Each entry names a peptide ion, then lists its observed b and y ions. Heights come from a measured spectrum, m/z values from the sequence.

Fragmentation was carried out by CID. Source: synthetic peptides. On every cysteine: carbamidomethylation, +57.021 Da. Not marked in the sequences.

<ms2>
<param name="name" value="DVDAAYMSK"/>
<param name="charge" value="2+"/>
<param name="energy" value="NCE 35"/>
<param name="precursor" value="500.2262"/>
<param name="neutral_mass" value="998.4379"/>
<mz>215.10 234.14 330.13 365.19 393.18 401.17 442.71 472.20 528.25 599.29 635.27 670.32 766.31 785.35 853.34</mz>
<rel>3401 400 900 600 100 1000 700 1400 1600 1801 400 1400 600 10000 200</rel>
<label>"b2" "y2" "b3" "y3" "y7++" "b4" "y8++" "b5" "y4" "y5" "b6" "y6" "b7" "y7" "b8"</label>
</ms2>

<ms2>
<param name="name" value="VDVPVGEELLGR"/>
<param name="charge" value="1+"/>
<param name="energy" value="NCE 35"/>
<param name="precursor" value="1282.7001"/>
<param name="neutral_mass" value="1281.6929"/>
<mz>458.31 587.35 773.42 872.48 969.54 1051.57 1068.60</mz>
<rel>200 300 200 200 400 200 10000</rel>
<label>"y4" "y5" "y7" "y8" "y9" "b10" "y10"</label>
</ms2>

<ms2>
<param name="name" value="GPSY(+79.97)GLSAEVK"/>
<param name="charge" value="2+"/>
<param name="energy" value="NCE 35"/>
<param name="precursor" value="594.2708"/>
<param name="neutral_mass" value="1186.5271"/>
<mz>242.11 246.18 352.20 375.22 446.26 473.72 485.14 517.23 533.29 542.16 565.76 646.38 655.25 703.40 742.28 813.32 942.36 946.43 1033.46 1041.43</mz>
<rel>1899 4600 100 1400 2600 200 1899 3899 10000 1000 6401 2700 2200 9800 700 900 5298 9102 5498 3301</rel>
<label>"b3" "y2" "y7++" "y3" "y4" "y8++" "b4" "y9++" "y5" "b5" "y10++" "y6" "b6" "y7" "b7" "b8" "b9" "y8" "y9" "b10"</label>
</ms2>

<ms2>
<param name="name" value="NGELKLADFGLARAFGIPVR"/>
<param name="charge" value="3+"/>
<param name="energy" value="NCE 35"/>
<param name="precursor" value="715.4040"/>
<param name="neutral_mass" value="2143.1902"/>
<mz>242.67 271.18 274.19 301.11 371.24 414.20 458.28 484.32 493.80 494.76 523.27 541.35 542.29 550.34 578.85 579.81 615.33 652.39 655.38 688.41 693.38 726.41 728.90 745.42 759.45 801.96 802.43 830.94 841.44 866.01 887.49 915.55 922.55 936.01 985.55 986.59 987.07 988.51 1015.58 1045.53 1156.69 1158.62 1229.65</mz>
<rel>886 127 127 253 633 127 1140 380 1899 253 127 1772 886 1140 3164 2279 4431 10000 506 8480 2152 253 380 8986 1140 633 2026 380 1013 6452 1140 253 3544 253 633 380 759 1646 633 253 127 380 253</rel>
<label>"y4++" "y5++" "y2" "b3" "y3" "b4" "y8++" "y4" "y9++" "b9++" "b10++" "y5" "b5" "y10++" "y11++" "b11++" "b12++" "y12++" "b6" "y6" "b13++" "b7" "b14++" "y14++" "y7" "y15++" "b15++" "b16++" "b8" "y16++" "b17++" "y8" "y17++" "b18++" "b19++" "y9" "y18++" "b9" "y19++" "b10" "y11" "b11" "b12"</label>
</ms2>

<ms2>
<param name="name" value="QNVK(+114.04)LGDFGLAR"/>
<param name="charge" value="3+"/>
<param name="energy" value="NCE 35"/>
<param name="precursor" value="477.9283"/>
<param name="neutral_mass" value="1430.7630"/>
<mz>175.12 243.11 246.16 282.17 292.66 339.68 342.18 349.20 359.24 368.19 377.71 416.26 424.73 435.23 508.76 537.27 545.80 563.33 584.32 593.81 595.34 652.36 678.36 697.40 735.38 754.42 848.46 869.45</mz>
<rel>200 1000 1600 2300 200 1700 600 500 2600 1500 500 10000 2000 1300 900 400 1801 3501 200 300 700 300 1899 200 2800 100 500 100</rel>
<label>"y1" "b2" "y2" "y5++" "b4++" "y6++" "b3" "b5++" "y3" "y7++" "b6++" "y4" "y8++" "b7++" "b8++" "b9++" "y9++" "y5" "b4" "b10++" "y10++" "y11++" "y6" "b5" "y7" "b6" "y8" "b7"</label>
</ms2>

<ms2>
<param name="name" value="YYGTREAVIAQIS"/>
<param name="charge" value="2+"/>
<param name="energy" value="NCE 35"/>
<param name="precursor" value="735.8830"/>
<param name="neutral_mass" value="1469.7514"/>
<mz>219.13 347.19 418.23 527.27 531.31 562.79 572.82 626.82 630.38 641.30 683.36 770.35 841.38 940.45 1053.54 1124.57 1144.63 1252.63</mz>
<rel>200 400 1000 400 1000 600 200 6899 700 200 10000 100 600 3201 5298 2000 300 1600</rel>
<label>"y2" "y3" "y4" "b9++" "y5" "b10++" "y11++" "b11++" "y6" "b5" "b12++" "b6" "b7" "b8" "b9" "b10" "y11" "b11"</label>
</ms2>

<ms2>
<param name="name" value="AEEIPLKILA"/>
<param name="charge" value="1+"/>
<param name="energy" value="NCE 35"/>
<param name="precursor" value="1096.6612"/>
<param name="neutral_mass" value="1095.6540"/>
<mz>443.21 444.32 540.27 653.35 654.45 767.54 781.45 894.53 896.58 1007.61</mz>
<rel>200 400 300 700 3601 1100 1000 10000 500 6499</rel>
<label>"b4" "y4" "b5" "b6" "y6" "y7" "b7" "b8" "y8" "b9"</label>
</ms2>

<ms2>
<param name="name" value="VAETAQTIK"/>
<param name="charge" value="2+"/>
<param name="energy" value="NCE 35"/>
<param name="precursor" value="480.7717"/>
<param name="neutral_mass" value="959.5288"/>
<mz>147.11 171.11 260.20 300.16 361.24 395.72 401.20 431.24 472.24 489.30 560.34 600.30 661.39 701.35 790.43 814.43 861.47</mz>
<rel>465 3489 349 1163 1163 1395 1163 698 6396 1047 2209 465 4419 233 10000 698 1279</rel>
<label>"y1" "b2" "y2" "b3" "y3" "y7++" "b4" "y8++" "b5" "y4" "y5" "b6" "y6" "b7" "y7" "b8" "y8"</label>
</ms2>

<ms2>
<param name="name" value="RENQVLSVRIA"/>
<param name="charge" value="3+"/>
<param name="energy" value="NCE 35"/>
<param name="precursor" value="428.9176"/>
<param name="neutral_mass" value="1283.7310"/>
<mz>264.63 273.17 314.16 329.72 359.24 370.71 379.25 400.19 414.22 458.31 463.76 528.25 541.81 545.34 598.35 627.32 658.42 740.40</mz>
<rel>1300 600 7998 2600 700 6201 400 300 2100 1801 300 5098 600 10000 1200 4299 6899 600</rel>
<label>"b4++" "y5++" "b5++" "y6++" "y3" "b6++" "y7++" "b3" "b7++" "y4" "b8++" "b4" "b9++" "y5" "b10++" "b5" "y6" "b6"</label>
</ms2>

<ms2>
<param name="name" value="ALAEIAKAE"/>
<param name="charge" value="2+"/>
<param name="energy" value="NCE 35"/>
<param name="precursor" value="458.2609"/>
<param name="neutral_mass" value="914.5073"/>
<mz>148.06 185.13 219.10 256.17 330.68 347.19 349.22 366.20 384.73 385.21 418.23 422.74 498.29 531.31 569.33 660.36 697.42 731.39 768.46</mz>
<rel>800 3899 1600 2100 200 3301 200 3201 500 4700 6899 300 4199 5498 3101 3799 1899 10000 2200</rel>
<label>"y1" "b2" "y2" "b3" "y6++" "y3" "b7++" "y7++" "b8++" "b4" "y4" "y8++" "b5" "y5" "b6" "y6" "b7" "y7" "b8"</label>
</ms2>

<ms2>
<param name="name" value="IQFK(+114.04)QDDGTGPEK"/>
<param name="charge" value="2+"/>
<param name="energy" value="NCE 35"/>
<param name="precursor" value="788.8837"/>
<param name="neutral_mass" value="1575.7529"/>
<mz>242.15 373.21 389.22 430.23 531.28 588.30 594.78 602.78 631.36 651.31 668.31 703.33 715.83 732.34 759.41 818.35 874.44 946.41 989.47 1046.49 1147.54 1188.55 1204.56 1301.61 1335.62 1430.65</mz>
<rel>1000 900 1000 2100 600 5200 800 200 2100 200 10000 2800 600 6699 1300 2800 1500 4500 2600 300 1000 2600 500 100 4600 600</rel>
<label>"b2" "y3" "b3" "y4" "y5" "y6" "y10++" "b10++" "b4" "b11++" "y11++" "y7" "b12++" "y12++" "b5" "y8" "b6" "y9" "b7" "b8" "b9" "y10" "b10" "b11" "y11" "b12"</label>
</ms2>

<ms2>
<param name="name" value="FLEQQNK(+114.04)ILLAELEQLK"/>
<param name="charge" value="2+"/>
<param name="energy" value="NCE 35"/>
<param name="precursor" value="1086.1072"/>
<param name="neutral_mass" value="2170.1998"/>
<mz>388.26 390.20 517.30 518.26 585.36 614.84 630.38 646.32 706.90 759.42 760.36 763.45 771.42 827.96 830.46 891.51 892.48 943.55 956.03 1002.50 1012.57 1013.05 1056.63 1115.58 1169.71 1228.67 1341.75 1411.85 1412.79 1525.89 1541.83 1653.95 1654.92 1782.01 1783.96 1912.02</mz>
<rel>600 300 1300 700 200 200 3701 600 600 5298 1899 400 300 600 10000 1400 500 6802 1801 2200 400 1600 9600 2700 4199 3101 3899 1600 3501 2400 1200 1200 1801 300 600 600</rel>
<label>"y3" "b3" "y4" "b4" "y10++" "b9++" "y5" "b5" "b11++" "y6" "b6" "y12++" "b12++" "b13++" "y7" "y14++" "b14++" "y8" "y15++" "b7" "y16++" "b16++" "y9" "b8" "y10" "b9" "b10" "y11" "b11" "y12" "b12" "y13" "b13" "y14" "b14" "b15"</label>
</ms2>

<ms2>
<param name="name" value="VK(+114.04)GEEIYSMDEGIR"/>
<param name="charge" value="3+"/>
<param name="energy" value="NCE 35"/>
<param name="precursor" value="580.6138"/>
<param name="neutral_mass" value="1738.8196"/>
<mz>175.12 288.20 342.21 345.22 360.67 385.71 399.24 404.19 467.24 474.27 485.72 510.75 528.28 542.26 589.29 606.78 633.79 657.32 671.30 698.31 699.81 720.33 726.82 770.40 783.36 807.37 820.88 933.47 970.43 1020.50</mz>
<rel>900 800 400 2900 1000 1100 300 4299 6499 2600 10000 4299 800 2000 8301 300 3601 3201 500 3000 200 4500 1500 10000 2700 6499 700 2500 1801 600</rel>
<label>"y1" "y2" "b2" "y3" "y6++" "b6++" "b3" "y7++" "b7++" "y4" "y8++" "b8++" "b4" "y9++" "y5" "y10++" "b10++" "b5" "y11++" "b11++" "y12++" "y6" "b12++" "b6" "b13++" "y7" "y13++" "b7" "y8" "b8"</label>
</ms2>